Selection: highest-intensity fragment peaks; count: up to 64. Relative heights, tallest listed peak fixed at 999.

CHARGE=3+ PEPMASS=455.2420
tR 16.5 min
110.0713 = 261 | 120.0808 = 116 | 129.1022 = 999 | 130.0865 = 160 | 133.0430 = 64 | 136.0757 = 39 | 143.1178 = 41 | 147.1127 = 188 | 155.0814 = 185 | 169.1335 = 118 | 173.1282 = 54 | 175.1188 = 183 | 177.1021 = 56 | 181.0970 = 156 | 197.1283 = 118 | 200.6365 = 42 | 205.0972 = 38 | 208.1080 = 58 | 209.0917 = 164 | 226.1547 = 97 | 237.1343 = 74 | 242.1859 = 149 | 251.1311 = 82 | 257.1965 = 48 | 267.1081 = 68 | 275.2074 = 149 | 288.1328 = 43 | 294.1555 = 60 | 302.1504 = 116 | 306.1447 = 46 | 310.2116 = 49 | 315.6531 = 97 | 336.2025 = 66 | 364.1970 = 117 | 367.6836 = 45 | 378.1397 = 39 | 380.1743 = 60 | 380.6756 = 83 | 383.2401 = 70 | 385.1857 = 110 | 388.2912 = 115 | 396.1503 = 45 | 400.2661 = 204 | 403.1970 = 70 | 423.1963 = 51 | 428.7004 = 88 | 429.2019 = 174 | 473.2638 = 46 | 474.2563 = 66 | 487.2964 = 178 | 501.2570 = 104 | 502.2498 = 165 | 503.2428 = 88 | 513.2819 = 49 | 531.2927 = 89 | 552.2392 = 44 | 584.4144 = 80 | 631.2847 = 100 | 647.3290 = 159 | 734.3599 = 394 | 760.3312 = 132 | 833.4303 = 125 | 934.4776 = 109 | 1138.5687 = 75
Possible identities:
* KPGFTVSC(+57.02)SPKR (99%)
Molecular formula: C59H98N18O17S
Theoretical neutral mass: 1362.7078 Da
Cleavages seen: 8 of 11
Observed mass: 1362.704 Da
Fragment ions: 175.1188 = y1; 400.2661 = y3; 200.6365 = y3²⁺; 487.2964 = y4; 647.3290 = y5; 734.3599 = y6; 367.6836 = y6²⁺; 833.4303 = y7; 934.4776 = y8; 1138.5687 = y10; 226.1547 = b2; 531.2927 = b5; 383.2401 = y3-NH3; 315.6531 = y5-NH3²⁺; 513.2819 = b5-H2O; 288.1328 = int(GFT-H2O); 302.1504 = int(PGF); 306.1447 = int(GFT); 403.1970 = int(PGFT); 120.0808 = imm F; 133.0430 = imm C(cam)

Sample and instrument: Experimental condition: run type: standard. Method used for fragmentation: HCD. The sample consists of synthetic peptides.